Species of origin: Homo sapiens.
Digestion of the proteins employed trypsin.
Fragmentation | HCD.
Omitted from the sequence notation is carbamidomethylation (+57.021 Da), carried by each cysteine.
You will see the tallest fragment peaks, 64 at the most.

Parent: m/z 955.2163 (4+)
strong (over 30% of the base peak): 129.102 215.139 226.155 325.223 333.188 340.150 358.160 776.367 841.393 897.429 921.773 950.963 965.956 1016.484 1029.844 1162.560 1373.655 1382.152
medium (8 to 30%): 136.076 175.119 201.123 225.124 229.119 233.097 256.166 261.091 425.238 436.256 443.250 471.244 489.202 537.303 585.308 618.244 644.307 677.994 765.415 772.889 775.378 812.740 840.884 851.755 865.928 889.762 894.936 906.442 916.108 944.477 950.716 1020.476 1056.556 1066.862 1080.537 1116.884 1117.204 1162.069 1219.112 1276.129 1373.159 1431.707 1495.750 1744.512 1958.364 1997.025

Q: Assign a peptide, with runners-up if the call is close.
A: {"ELDIMEPKVPDDIYKTHLENNRFGGSGSQVDSAR": "99%"}

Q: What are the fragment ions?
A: y25^2+ 1382.152 | internal PK 226.155 | b3 358.160 | y25^3+ 921.773 | y19^2+ 1016.484 | internal PKV 325.223 | b3-H2O 340.150 | y3 333.188 | y28^3+ 1029.844 | y18^2+ 965.956 | prec-NH3^4+ 950.963 | y17^2+ 897.429 | a2 215.139 | y16^2+ iso1 841.393 | y25-NH3^2+ 1373.655 | b31^3+ 1162.560 | y15^2+ 776.367 | y16^2+ 840.884 | b4 471.244 | y18^3+ 644.307 | y20^2+ 1080.537 | y22^3+ 812.740 | internal ME 261.091 | internal DIME 489.202 | a4 443.250 | y1 175.119 | imm(Y) 136.076 | y21^2+ 1162.069 | y26^2+ 1431.707 | y19^3+ 677.994 | b2-H2O 225.124 | y23^2+ 1276.129 | y11 1020.476 | b13 1495.750 | y9 906.442 | internal PKVPD 537.303 | internal LD-CO 201.123 | y31^4+ 865.928 | y25-H2O^2+ 1373.159 | internal LD 229.119 | prec-H2O^4+ 950.716 | b16^2+ 944.477 | internal ME-CO 233.097